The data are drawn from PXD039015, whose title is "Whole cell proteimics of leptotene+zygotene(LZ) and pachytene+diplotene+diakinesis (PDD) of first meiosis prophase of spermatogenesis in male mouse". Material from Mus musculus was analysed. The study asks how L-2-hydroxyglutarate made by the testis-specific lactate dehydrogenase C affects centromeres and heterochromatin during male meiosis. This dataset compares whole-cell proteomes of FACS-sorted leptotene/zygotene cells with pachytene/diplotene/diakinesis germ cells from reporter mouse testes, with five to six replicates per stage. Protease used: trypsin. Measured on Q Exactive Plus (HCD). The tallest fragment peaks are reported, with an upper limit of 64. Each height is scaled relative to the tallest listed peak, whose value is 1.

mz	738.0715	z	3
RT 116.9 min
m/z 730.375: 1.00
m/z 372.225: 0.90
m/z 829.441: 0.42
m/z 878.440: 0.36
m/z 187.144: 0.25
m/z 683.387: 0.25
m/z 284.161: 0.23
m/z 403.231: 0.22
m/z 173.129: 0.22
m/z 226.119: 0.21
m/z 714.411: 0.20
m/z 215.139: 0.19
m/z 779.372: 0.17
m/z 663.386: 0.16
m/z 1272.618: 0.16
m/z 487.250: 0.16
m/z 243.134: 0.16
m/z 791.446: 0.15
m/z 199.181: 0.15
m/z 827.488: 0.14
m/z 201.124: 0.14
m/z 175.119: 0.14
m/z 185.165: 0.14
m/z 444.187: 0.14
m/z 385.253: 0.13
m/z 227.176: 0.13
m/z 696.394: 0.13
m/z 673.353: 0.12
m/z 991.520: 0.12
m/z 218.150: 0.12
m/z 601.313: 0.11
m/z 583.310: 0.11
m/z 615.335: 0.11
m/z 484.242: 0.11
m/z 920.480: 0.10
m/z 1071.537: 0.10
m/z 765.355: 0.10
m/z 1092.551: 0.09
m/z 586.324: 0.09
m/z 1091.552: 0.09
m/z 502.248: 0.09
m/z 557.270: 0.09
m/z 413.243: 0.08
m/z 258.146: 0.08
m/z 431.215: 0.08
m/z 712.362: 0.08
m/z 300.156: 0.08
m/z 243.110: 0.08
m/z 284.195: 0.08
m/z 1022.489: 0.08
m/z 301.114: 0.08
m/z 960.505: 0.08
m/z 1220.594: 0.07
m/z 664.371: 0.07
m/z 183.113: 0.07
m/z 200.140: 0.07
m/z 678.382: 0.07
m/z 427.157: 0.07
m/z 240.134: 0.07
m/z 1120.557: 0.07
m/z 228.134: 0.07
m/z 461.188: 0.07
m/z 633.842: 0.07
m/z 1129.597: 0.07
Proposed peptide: ISTLEAVLISNNQVGSVDPQK, probability 99%
Formula: C95H162N26O34 | Mass error: +8.1 ppm | Explained intensity: 62% | Bonds covered: 12 of 20 | Protein: Leucine-rich repeat-containing protein 40 (Lrrc40, Q9CRC8) | Position in protein: 517-537 | Protein's organism: Mus musculus | Measured neutral mass: 2211.193 Da
Ions assigned: [(173.129, "a2"), (183.113, "b2-H2O"), (187.144, "internal-TL-CO"), (199.181, "internal-LI-CO"), (200.140, "internal-QV-CO"), (201.124, "b2"), (215.139, "internal-TL"), (226.119, "internal-PQ"), (227.176, "internal-LI"), (228.134, "internal-QV"), (243.110, "internal-NQ"), (243.134, "internal-LE"), (258.146, "y2-NH3"), (284.161, "b3-H2O"), (284.195, "internal-AVL"), (300.156, "internal-EAV"), (372.225, "y3"), (413.243, "internal-LEAV"), (431.215, "internal-STLE"), (444.187, "internal-SNNQ"), (487.250, "y4"), (586.324, "y5"), (615.335, "b6"), (673.353, "y6"), (696.394, "b7-H2O"), (712.362, "y7-H2O"), (714.411, "b7"), (730.375, "y7"), (827.488, "b8"), (829.441, "y8"), (1071.537, "y10"), (1272.618, "y12")]